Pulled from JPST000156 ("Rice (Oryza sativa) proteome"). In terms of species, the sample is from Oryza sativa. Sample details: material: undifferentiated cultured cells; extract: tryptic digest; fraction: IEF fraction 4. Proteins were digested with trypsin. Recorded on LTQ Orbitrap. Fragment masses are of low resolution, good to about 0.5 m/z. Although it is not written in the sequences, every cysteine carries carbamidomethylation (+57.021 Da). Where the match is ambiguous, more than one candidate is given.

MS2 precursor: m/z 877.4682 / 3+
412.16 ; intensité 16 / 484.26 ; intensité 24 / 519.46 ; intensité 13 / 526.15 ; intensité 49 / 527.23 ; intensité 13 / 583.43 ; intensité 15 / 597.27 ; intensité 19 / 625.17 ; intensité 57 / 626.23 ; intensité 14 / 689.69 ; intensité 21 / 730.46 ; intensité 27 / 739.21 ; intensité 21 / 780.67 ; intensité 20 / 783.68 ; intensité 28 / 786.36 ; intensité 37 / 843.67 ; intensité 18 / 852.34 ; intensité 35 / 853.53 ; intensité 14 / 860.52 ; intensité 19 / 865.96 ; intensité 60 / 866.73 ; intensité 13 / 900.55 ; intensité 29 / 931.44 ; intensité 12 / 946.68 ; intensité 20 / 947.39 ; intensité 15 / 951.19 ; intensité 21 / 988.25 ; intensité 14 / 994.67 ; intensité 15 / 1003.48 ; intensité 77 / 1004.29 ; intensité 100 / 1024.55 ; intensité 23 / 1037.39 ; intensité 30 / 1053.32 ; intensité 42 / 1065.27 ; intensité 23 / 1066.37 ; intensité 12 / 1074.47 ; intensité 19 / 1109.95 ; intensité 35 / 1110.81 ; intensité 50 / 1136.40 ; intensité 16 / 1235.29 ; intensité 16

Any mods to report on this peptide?
Yes. Modification entry: cyclisation to pyroglutamate on the N-terminus.

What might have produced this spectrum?
[Gln->pyro-Glu]-QYHNVNINVAVQTEHGLFVPVIR (99%)

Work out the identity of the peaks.
484.26,y4
583.43,y5
730.46,y6
900.55,y8
519.46,y9²⁺
783.68,y14²⁺
946.68,y17²⁺
1003.48,y18²⁺
1053.32,y19²⁺
1109.95,y20²⁺
786.36,y21³⁺
412.16,b3
526.15,b4
625.17,b5
739.21,b6
852.34,b7
1136.40,b10
865.96,b15²⁺
951.19,b17²⁺
1024.55,b18²⁺
1074.47,b19²⁺
994.67,y18-H2O²⁺
597.27,a5
1037.39,y9 or a9
527.23,b4+i
626.23,b5+i
853.53,b7+i

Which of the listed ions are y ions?
y4, y5, y6, y8, y9, y14, y17, y18, y19, y20 and y21.

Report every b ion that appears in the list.
b3, b4, b5, b6, b7, b10, b15, b17, b18 and b19.

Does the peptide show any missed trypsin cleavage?
No, none.